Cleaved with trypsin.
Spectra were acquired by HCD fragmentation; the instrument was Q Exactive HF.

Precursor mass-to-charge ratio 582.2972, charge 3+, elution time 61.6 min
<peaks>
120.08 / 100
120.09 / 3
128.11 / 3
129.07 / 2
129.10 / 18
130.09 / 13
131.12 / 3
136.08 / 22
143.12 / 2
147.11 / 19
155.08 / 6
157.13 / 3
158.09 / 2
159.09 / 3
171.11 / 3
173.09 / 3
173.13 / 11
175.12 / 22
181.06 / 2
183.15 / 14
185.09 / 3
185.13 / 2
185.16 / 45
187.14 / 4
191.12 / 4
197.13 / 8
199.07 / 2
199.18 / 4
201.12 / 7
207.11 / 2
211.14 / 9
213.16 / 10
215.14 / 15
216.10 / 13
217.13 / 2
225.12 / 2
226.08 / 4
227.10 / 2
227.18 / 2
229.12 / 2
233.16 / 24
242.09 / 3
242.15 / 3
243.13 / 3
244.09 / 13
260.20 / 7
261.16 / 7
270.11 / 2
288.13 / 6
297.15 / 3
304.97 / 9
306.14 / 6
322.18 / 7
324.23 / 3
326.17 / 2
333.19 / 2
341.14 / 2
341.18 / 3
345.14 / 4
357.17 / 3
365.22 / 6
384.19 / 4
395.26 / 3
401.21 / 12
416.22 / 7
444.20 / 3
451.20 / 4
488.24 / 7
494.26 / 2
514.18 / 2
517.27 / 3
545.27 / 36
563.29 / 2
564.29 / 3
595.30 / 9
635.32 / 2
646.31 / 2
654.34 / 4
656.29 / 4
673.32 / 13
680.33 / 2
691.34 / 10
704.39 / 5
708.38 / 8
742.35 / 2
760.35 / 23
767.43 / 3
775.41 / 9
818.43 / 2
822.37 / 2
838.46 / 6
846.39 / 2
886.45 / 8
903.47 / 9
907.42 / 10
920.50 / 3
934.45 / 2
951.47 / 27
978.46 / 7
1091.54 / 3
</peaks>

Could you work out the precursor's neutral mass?
The neutral mass is 1743.870 Da, from (m/z − 1.00728) × 3.

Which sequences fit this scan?
VTNEPILAFSQGSPER - firm

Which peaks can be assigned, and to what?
[(120.08, "Imm-F"), (158.09, "y1-NH3"), (173.13, "a2"), (175.12, "y1"), (201.12, "b2"), (288.13, "AFS-H2O internal"), (297.15, "b3-H2O"), (306.14, "AFS internal"), (324.23, "PIL internal"), (341.14, "NEP internal"), (345.14, "TNE internal"), (384.19, "y3-NH3"), (395.26, "PILA internal"), (401.21, "y3"), (444.20, "b4"), (488.24, "y4"), (545.27, "y5"), (654.34, "b6"), (656.29, "y6-NH3"), (673.32, "y6"), (742.35, "y7-H2O"), (760.35, "y7"), (767.43, "b7"), (838.46, "b8"), (907.42, "y8"), (978.46, "y9"), (1091.54, "y10")]

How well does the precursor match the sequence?
Theoretical m/z 582.3003; mass error -5.4 ppm.

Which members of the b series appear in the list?
b2, b4, b6, b7 and b8.

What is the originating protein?
Delta-1-pyrroline-5-carboxylate dehydrogenase, mitochondrial (Aldh4a1, Q8CHT0), residues 31 to 46.